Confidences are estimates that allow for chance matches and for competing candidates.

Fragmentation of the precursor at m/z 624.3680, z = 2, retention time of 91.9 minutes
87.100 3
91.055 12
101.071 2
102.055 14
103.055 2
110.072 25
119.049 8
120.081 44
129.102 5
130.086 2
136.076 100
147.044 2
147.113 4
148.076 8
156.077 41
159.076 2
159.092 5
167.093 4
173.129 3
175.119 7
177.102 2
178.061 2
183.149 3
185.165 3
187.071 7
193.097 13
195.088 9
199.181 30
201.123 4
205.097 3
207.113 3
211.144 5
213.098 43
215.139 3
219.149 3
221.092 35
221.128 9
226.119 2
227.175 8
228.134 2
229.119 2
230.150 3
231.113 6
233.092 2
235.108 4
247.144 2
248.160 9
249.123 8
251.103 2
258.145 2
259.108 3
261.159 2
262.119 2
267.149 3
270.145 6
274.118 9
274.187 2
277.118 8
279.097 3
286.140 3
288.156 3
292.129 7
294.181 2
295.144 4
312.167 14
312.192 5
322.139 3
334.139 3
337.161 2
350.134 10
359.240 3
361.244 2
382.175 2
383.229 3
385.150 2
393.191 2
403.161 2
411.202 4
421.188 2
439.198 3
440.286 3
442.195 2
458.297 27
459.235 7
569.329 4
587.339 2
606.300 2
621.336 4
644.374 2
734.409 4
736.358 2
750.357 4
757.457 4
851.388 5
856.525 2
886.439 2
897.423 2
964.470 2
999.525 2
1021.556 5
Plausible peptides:
* IISSLFEPLTK (95%)
Formula: C59H98N12O17
Mass error: +3.3 ppm
Bond coverage: 7 of 10
Specificity: one end was not made by the enzyme
Order not shown by the fragments: S3-L5
Annotated peaks: 102.055 (imm. E), 120.081 (imm. F), 129.102 (y1-H2O), 130.086 (y1-NH3), 147.113 (y1), 199.181 (a2), 227.175 (b2), 230.150 (y2-H2O), 248.160 (y2), 270.145 (int. ISS-H2O), 288.156 (int. ISS), 294.181 (int. PLT-H2O), 312.192 (int. PLT), 361.244 (y3), 383.229 (b4-H2O), 440.286 (y4-H2O), 458.297 (y4), 569.329 (y5-H2O), 587.339 (y5), 734.409 (y6), 1021.556 (y9)

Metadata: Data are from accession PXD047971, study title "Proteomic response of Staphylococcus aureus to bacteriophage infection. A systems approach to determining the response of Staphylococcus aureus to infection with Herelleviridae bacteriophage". Organism of origin: Staphylococcus aureus. Recorded for this sample: strain: SA191REV (sequence type 239); material: cells; medium: LB. Digestion of the proteins employed trypsin. The measurements were made on Q Exactive HF.